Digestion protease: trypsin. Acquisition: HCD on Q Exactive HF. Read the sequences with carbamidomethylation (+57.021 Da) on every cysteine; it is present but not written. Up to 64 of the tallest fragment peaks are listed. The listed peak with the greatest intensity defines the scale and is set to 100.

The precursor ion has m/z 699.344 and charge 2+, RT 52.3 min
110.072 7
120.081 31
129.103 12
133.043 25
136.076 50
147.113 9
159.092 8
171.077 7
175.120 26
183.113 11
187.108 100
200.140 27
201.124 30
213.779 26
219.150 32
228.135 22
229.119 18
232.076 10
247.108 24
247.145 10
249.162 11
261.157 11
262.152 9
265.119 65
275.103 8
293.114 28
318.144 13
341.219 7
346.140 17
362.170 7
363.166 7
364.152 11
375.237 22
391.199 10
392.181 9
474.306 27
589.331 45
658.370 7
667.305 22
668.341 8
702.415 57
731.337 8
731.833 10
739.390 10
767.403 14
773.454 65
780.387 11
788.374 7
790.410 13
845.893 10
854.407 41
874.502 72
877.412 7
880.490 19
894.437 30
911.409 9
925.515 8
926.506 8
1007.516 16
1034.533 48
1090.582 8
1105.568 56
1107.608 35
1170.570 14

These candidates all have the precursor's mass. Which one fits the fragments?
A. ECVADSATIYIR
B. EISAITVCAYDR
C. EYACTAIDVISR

C, namely EYACTAIDVISR.

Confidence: 99%
Assigned peaks: 133.043 (imm. C(cam)), 136.076 (imm. Y), 175.120 (y1), 183.113 (int. IS-H2O), 201.124 (int. IS), 229.119 (int. ID), 232.076 (int. AC), 262.152 (y2), 265.119 (a2), 275.103 (b2-H2O), 293.114 (b2), 346.140 (b3-H2O), 364.152 (b3), 375.237 (y3), 474.306 (y4), 589.331 (y5), 702.415 (y6), 773.454 (y7), 874.502 (y8), 1034.533 (y9), 1105.568 (y10)